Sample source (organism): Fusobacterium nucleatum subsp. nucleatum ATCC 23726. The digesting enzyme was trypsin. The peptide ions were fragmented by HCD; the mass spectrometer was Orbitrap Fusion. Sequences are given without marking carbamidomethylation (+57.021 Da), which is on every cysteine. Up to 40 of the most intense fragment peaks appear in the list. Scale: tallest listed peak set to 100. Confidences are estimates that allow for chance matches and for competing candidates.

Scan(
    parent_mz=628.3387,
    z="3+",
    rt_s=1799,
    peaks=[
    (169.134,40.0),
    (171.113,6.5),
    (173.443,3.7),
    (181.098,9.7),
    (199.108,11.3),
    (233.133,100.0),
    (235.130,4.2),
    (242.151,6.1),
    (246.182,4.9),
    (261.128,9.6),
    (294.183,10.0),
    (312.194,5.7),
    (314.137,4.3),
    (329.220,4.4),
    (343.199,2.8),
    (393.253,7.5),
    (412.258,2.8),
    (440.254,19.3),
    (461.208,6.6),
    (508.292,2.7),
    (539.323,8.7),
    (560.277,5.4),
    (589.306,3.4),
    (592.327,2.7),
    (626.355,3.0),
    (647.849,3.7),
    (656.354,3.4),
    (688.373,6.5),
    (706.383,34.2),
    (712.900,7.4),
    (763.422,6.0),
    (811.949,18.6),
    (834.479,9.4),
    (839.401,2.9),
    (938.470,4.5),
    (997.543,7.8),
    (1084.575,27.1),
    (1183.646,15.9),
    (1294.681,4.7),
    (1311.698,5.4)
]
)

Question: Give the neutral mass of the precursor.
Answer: The value is 1881.994 Da, the product of (m/z − 1.00728) and 3.

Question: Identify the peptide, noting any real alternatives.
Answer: M[+15.9949]LPTLQVSYKPTDFVK (very strong, 99%)

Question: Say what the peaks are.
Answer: 171.113 (int. PT-CO), 181.098 (int. PT-H2O), 199.108 (int. PT), 233.133 (a2), 242.151 (int. LQ), 246.182 (y2), 261.128 (b2), 294.183 (b3-CH4SO), 312.194 (int. LPT), 314.137 (int. PTD), 343.199 (int. TLQ), 393.253 (y3), 440.254 (int. PTLQ), 461.208 (int. PTDF), 539.323 (int. PTLQV), 560.277 (int. PTDFV), 592.327 (y10^2), 626.355 (int. PTLQVS), 647.849 (y11-NH3^2), 656.354 (y11^2), 688.373 (b12^2), 706.383 (y6), 712.900 (y12^2), 763.422 (y13^2), 811.949 (y14^2), 834.479 (y7), 997.543 (y8), 1084.575 (y9), 1183.646 (y10), 1294.681 (y11-NH3), 1311.698 (y11)

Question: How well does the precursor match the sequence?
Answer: From the calculated m/z, 628.3376, an error of +1.7 ppm follows.

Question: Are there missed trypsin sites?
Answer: No.

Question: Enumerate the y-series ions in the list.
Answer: y2, y3, y6, y7, y8, y9, y10, y11, y12, y13 and y14.

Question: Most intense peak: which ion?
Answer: The peak at m/z 233.133 is the ion a2, which here means the first 2 residues (ML), charge 1+, minus CO.